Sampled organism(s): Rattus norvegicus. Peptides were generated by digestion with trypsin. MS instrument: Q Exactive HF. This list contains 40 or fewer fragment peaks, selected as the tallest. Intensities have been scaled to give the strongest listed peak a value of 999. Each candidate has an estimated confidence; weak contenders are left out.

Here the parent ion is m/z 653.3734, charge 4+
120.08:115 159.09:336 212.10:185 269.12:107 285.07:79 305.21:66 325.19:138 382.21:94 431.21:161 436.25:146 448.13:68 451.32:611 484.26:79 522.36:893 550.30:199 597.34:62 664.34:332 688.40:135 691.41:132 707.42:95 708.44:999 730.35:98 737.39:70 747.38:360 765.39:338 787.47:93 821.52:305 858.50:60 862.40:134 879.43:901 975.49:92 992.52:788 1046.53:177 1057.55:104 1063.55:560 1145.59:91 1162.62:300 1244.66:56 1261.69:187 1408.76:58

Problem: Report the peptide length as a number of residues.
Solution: 18 residues.

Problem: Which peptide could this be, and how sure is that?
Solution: (tmtpro)-MNNTNLAVVFGPNLLWAK(tmtpro)
Confidence: almost certain, 99%

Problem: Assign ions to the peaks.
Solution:
ion	m/z
Imm-F	120.08
Imm-W	159.09
int(PN)	212.10
int(GPN)	269.12
whole tag	305.21
int(PNL)	325.19
int(GPNL)	382.21
b1	436.25
y1	451.32
y2	522.36
b2	550.30
b3	664.34
y3-17	691.41
y3	708.44
a4	737.39
b4-18	747.38
b4	765.39
y4	821.52
b5-17	862.40
b5	879.43
b6-17	975.49
b6	992.52
b7-17	1046.53
b7	1063.55
b8-17	1145.59
b8	1162.62
b9-17	1244.66
b9	1261.69
b10	1408.76

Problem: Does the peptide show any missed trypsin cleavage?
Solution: Zero missed sites.

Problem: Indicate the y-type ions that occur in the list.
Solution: y1, y2, y3 and y4.

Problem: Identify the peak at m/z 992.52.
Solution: You are looking at b6 at m/z 992.52, which corresponds to the first 6 residues (MNNTNL), charge 1+.